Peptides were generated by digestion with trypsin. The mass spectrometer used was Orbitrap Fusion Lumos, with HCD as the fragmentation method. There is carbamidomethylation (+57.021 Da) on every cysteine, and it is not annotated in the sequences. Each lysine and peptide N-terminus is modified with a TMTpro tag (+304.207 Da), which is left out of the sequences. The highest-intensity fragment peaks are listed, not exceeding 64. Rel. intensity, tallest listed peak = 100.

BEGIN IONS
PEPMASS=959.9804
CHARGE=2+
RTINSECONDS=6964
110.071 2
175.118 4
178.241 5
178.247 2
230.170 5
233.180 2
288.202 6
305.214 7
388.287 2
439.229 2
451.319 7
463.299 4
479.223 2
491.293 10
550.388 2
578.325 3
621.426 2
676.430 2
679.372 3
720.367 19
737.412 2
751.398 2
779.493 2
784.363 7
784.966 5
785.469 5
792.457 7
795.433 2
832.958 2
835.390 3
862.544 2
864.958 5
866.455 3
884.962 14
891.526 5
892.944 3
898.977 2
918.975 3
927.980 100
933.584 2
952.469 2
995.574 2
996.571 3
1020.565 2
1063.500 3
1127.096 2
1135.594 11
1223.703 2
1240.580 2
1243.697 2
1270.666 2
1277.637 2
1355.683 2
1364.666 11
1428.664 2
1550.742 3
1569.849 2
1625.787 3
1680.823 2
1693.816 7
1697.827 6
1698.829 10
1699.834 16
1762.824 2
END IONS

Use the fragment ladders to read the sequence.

Taking the precursor at m/z 959.9804 with its charge of 2+, we get a neutral mass of 1917.946 Da.

Take water plus a proton (19.018) as the start and read the y series from the C-terminus:
y1 175.118: +156.100 = R
y2 288.202: +113.084 = L/I
y 784.363: +496.161 = unidentified residues
y 1240.580: +456.217 = unidentified residues
y 1428.664: +188.084 = maybe S + T; order not shown
MH+ minus the last y ion: 490.29 = W with the terminal +304.21

b ions in order from the N-terminus, measured from a proton (1.007):
b1 491.293: +490.286 = W with the terminal +304.21
b2 578.325: +87.032 = S
b3 679.372: +101.047 = T
b4 792.457: +113.085 = L/I
b5 891.526: +99.069 = V
b6 1020.565: +129.039 = E
b7 1135.594: +115.029 = D
b9 1355.683: +220.089 = maybe G + Y; order not shown

Given the precursor mass, the b ion at 1355.683 and the y ion at 288.202 break bonds that are 276.08 apart: maybe E + M(+15.99); order not shown

So far the sequence reads WSTLVED[220.089][276.08]LR, with masses in place of the unread parts. Read L as L or I.

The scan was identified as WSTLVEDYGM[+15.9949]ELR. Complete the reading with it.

Gap 220.089 -> YG (220.085)
Gap 276.08 -> M[+15.9949]E (276.078)
Total: 1917.947 Da calculated, 1917.946 Da from the precursor.

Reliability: 0.99
Peak identities: 175.118 -> y1, 288.202 -> y2, 305.214 -> intact tag, 463.299 -> a1, 491.293 -> b1, 578.325 -> b2, 679.372 -> b3, 720.367 -> y6-CH4SO, 784.363 -> y6, 792.457 -> b4, 835.390 -> y7-CH4SO, 891.526 -> b5, 927.980 -> precursor-CH4SO(2+), 1020.565 -> b6, 1063.500 -> y9-CH4SO, 1135.594 -> b7, 1240.580 -> y10, 1277.637 -> y11-CH4SO, 1355.683 -> b9, 1364.666 -> y12-CH4SO, 1428.664 -> y12